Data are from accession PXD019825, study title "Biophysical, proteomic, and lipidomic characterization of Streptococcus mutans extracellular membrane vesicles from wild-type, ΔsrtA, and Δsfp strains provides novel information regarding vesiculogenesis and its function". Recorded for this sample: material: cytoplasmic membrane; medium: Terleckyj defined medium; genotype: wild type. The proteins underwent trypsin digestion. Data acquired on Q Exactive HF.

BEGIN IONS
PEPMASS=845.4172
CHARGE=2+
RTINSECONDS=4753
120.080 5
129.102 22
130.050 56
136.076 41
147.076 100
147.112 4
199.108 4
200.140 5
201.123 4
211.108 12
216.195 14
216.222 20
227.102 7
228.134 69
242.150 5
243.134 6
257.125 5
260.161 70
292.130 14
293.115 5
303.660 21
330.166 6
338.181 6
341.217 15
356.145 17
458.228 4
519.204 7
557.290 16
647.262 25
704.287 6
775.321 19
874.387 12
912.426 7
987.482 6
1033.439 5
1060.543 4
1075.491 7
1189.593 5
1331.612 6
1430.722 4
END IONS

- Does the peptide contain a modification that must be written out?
  None.

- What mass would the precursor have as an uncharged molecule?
  Taking the proton mass 1.00728 off the m/z and then multiplying by 2 gives 1688.820 Da.

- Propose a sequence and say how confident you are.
  VQIDTPEEYQGAVIQ
How sure: 0.99
Lower-ranked matches: none

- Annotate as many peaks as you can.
  y1 at 147.076 | y2 at 260.161 | b2 at 228.134 | b3 at 341.217 | b5 at 557.290 | b8 at 912.426 | b9 at 1075.491 | b12 at 1331.612 | y1-NH3 at 130.050 | y2-H2O at 242.150 | y2-NH3 at 243.134 | b2-NH3 at 211.108 | a2 at 200.140 | internal TP at 199.108 | internal PE at 227.102 | internal QGA at 257.125 | internal YQ at 292.130 | internal EY at 293.115 | internal IDT at 330.166 | internal PEE at 356.145 | internal PEEY at 519.204 | internal PEEYQ at 647.262 | internal PEEYQG at 704.287 | Y immonium at 136.076

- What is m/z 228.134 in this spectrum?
  m/z 228.134 represents b2, namely the first 2 residues (VQ), charge 1+.